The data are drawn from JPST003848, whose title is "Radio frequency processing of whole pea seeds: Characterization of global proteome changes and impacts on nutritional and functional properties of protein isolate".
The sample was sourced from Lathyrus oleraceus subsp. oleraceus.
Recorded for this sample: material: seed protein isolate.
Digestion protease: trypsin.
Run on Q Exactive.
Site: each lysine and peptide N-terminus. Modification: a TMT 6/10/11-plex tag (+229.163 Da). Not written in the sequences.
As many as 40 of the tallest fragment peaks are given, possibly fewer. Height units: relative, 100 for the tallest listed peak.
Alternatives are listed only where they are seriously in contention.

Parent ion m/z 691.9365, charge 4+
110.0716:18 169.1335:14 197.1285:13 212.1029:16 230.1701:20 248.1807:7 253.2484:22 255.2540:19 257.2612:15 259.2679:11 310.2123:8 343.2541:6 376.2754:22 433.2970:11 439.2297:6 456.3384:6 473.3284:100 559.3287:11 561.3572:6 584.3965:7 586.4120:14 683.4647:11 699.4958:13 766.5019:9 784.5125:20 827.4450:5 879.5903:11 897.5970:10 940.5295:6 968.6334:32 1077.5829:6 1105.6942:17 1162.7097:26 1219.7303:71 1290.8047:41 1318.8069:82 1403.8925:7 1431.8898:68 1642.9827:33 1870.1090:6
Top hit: LLAGVTIAHGGVLPNINPVLLPK
Match confidence: 99%
Explained intensity: 86%; Cleavages seen: 18 of 22; Measured neutral mass: 2763.717 Da; Order not fixed by the main ion series: A3-G4, P14-N15, I16-N17, P18-V19
Peak labels: 110.0716 is immonium H, 169.1335 is internal PV-28, 197.1285 is internal PV, 212.1029 is internal PN, 230.1701 is tag ion, 310.2123 is internal VLP, 343.2541 is b1, 376.2754 is y1, 439.2297 is internal PNIN, 456.3384 is b2, 473.3284 is y2, 584.3965 is b4, 586.4120 is y3, 683.4647 is b5, 699.4958 is y4, 766.5019 is b6-18, 784.5125 is b6, 879.5903 is b7-18, 897.5970 is b7, 968.6334 is b8, 1105.6942 is b9, 1162.7097 is b10, 1219.7303 is b11, 1290.8047 is a12, 1318.8069 is b12, 1403.8925 is a13, 1431.8898 is b13, 1642.9827 is b15, 1870.1090 is b17